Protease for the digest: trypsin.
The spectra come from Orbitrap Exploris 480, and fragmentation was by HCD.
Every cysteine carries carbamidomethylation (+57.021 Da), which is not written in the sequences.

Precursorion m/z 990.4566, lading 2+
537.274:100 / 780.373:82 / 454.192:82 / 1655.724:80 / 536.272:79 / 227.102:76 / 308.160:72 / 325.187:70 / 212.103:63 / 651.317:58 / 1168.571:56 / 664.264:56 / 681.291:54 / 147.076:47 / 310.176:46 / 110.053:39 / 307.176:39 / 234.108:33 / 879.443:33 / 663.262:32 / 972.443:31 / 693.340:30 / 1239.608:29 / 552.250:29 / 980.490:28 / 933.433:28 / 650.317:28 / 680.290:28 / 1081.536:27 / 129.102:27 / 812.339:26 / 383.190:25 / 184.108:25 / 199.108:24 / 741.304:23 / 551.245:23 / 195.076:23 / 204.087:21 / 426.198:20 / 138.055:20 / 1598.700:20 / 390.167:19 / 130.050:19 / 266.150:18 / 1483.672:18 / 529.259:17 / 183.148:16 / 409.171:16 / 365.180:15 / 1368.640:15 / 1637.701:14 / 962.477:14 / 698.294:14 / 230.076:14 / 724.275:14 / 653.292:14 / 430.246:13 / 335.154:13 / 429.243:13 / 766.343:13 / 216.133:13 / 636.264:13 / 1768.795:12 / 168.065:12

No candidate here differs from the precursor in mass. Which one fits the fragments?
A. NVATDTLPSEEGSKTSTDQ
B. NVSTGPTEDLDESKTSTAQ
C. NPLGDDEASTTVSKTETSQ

C - NPLGDDEASTTVSKTETSQ. Counting the matched b and y ions gives 3 for A, 2 for B and 20 for C.

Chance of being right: 0.99
Peak annotations: 147.076 -> y1 +Q, 234.108 -> y2 +S, 335.154 -> y3 +T, 693.340 -> y6 +KTE, 780.373 -> y7 +S, 879.443 -> y8 +V, 980.490 -> y9 +T, 1081.536 -> y10 +T, 1168.571 -> y11 +S, 1239.608 -> y12 +A, 1368.640 -> y13 +E, 1483.672 -> y14 +D, 1598.700 -> y15 +D, 1655.724 -> y16 +G, 1768.795 -> y17 +L, 933.433 -> y18^2+ +P, 212.103 -> b2 +NP, 325.187 -> b3 +L, 741.304 -> b7, 812.339 -> b8 +A, 130.050 -> y1-NH3, 962.477 -> y9-H2O, 1637.701 -> y16-H2O, 195.076 -> b2-NH3, 307.176 -> b3-H2O, 308.160 -> b3-NH3, 365.180 -> b4-NH3, 724.275 -> b7-NH3, 184.108 -> a2, 216.133 -> internal SK, 383.190 -> internal PLGD